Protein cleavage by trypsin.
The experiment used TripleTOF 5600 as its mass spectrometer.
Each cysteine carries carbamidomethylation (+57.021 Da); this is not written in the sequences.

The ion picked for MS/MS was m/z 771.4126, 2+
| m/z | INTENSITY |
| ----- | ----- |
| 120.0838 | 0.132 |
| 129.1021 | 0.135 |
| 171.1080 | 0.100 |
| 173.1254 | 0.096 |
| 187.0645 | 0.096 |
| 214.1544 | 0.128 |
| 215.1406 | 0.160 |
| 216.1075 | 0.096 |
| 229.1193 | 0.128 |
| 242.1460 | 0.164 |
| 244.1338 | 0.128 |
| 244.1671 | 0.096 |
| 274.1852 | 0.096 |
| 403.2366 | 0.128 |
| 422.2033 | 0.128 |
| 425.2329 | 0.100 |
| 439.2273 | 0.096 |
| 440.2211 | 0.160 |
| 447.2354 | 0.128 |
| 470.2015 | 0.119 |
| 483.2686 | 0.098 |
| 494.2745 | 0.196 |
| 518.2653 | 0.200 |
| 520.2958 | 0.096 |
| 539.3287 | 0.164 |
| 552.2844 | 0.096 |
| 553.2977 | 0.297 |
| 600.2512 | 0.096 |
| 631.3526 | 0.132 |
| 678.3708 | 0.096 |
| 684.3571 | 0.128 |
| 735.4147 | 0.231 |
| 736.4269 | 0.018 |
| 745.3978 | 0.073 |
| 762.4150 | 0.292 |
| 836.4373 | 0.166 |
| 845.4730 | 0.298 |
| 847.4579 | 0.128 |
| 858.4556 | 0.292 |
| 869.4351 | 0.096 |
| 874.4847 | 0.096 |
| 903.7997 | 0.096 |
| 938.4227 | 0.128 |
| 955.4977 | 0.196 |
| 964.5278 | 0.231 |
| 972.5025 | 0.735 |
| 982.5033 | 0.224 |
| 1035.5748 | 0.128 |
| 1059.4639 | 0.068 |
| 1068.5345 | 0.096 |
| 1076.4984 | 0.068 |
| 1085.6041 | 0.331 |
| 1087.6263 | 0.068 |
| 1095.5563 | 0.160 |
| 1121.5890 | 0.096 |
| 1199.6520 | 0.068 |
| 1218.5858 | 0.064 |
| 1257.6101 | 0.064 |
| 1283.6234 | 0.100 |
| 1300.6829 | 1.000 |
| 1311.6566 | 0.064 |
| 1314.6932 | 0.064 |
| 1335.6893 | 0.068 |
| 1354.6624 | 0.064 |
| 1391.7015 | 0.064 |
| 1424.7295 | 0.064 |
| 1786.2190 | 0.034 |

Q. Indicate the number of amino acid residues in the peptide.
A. A total of 13 residues.

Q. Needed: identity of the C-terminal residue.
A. Arginine, written R.

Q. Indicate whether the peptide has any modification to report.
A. No modification to report.

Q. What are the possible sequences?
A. QITNINNLLDEVR [confident]

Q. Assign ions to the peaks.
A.
a2	214.15
int IT	215.14
int LD	229.12
b2	242.15
y2	274.19
y3	403.24
b4-18	439.23
b4-17	440.22
y4	518.27
b5-17	553.30
y5	631.35
b6	684.36
precursor-18^2+	762.42
y7	858.46
y8-17	955.50
y8	972.50
y9	1085.60
b10-18	1121.59
y10	1199.65
y11	1300.68

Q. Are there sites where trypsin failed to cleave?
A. Zero.